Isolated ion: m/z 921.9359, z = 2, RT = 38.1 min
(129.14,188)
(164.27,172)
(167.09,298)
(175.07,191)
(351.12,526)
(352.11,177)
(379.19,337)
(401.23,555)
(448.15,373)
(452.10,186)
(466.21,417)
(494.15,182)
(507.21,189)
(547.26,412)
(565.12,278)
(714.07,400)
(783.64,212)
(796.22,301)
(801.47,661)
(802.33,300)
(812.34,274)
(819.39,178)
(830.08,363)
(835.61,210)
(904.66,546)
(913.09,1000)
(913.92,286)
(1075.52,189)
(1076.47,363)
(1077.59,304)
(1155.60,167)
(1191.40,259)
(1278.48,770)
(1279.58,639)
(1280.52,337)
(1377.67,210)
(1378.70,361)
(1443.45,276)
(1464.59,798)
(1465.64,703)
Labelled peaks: 175.07 = y1 +R | 401.23 = y3 +II | 819.39 = y7 | 1076.47 = y9 +EQ | 1191.40 = y10 +D | 1278.48 = y11 +S | 1377.67 = y12 +V | 1464.59 = y13 +S | 801.47 = y14^2 +H | 830.08 = y15^2 +G | 379.19 = b4 | 466.21 = b5 +S | 565.12 = b6 +V | 167.09 = b2-H2O | 448.15 = b5-H2O | 547.26 = b6-H2O | 351.12 = a4 | 913.09 = prec-H2O^2 | 1077.59 = y9 M+1 | 1279.58 = y11 M+1 | 1465.64 = y13 M+1
Plausible peptides:
1. ALGHSVSDEQEACDIIR (confidence 99%)
Mass error: -0.3 ppm
Intensity explained: 66%
Bond coverage: 10 of 16
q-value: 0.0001
Precursor neutral mass: 1841.857 Da
Stretches of unproven order: A1-L2, E9-Q10, E11-D14

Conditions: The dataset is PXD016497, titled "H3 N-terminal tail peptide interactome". The sample originates from Xenopus laevis. Sample conditions: material: egg extract; extract: biotinylated H3.3 N-terminal tail peptide pull-down, streptavidin beads. The peptides result from digestion with trypsin. Mass spectrometer: Orbitrap Fusion. Fragmentation method: HCD. Expect fragment mass errors of up to 0.5 m/z.